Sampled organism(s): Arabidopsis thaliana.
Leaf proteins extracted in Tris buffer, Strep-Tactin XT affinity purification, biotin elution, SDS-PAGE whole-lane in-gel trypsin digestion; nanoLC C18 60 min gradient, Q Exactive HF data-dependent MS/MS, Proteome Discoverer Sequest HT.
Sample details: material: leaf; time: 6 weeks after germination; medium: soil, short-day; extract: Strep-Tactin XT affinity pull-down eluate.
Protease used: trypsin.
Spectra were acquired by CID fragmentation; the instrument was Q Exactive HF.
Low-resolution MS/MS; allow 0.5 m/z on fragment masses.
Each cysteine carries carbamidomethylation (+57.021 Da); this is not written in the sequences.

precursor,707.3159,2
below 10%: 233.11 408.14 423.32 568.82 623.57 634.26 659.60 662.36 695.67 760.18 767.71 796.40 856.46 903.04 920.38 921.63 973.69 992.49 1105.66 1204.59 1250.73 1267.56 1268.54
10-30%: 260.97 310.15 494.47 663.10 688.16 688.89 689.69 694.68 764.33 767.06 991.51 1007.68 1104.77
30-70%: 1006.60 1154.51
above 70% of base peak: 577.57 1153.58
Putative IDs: {"MLRCGRADCM(+15.99)K": "likely", "M(+15.99)LRCGRADCMK": "unlikely"}
Assigned peaks for the leading candidate:
m/z 423.32: b7++
m/z 634.26: b10++
m/z 796.40: y6
m/z 1267.56: b10
m/z 1268.54: b10 isotope